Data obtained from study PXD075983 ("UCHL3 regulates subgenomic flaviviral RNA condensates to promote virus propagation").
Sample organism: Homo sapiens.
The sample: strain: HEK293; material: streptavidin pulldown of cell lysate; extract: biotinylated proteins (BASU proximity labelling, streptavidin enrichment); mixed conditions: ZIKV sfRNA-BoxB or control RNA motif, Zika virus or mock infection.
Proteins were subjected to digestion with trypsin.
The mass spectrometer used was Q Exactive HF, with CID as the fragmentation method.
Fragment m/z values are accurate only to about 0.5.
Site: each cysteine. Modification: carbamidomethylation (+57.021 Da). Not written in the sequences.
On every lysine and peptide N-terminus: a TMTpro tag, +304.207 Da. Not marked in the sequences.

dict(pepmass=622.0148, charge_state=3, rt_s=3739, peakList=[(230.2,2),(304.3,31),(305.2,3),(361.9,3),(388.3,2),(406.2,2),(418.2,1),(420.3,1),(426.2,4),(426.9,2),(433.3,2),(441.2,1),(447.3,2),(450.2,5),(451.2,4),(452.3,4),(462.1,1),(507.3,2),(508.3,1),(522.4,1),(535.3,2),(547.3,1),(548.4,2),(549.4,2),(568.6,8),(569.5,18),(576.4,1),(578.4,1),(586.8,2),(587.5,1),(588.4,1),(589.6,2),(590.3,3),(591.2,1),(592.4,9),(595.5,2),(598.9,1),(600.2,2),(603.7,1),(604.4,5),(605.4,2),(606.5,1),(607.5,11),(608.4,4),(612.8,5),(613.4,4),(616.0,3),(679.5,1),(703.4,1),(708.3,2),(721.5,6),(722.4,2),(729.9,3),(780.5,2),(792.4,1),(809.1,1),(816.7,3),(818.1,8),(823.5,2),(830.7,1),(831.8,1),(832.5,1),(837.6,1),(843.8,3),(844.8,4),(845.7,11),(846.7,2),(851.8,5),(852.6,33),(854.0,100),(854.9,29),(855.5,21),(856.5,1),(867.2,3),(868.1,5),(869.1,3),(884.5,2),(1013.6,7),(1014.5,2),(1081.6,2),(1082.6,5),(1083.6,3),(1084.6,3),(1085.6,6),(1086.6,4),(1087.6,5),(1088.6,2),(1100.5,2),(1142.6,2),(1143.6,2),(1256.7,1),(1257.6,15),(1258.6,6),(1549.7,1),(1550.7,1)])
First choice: TTTIYEEDKR (confident, 99%)
PTMs: only the fixed ones | Formula: C69[13C]14H136N16[15N]4O27 | Monoisotopic mass: 1863.0235 Da | Error: -0.5 ppm | Intensity explained: 21% | Bond coverage: 8 of 9 | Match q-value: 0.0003 | Source protein: Kinesin-like protein KIF23 (KIF23, Q02241) | Position in protein: 578-587 | Taxon: Homo sapiens
Fragment matches: 607.5 y2; 304.3 y2²⁺; 1256.7 y7; 729.9 y9²⁺; 406.2 b1; 608.4 b3; 721.5 b4; 884.5 b5; 1013.6 b6; 1142.6 b7; 1257.6 b8; 845.7 b9²⁺; 1014.5 b6 M+1; 1258.6 b8 M+1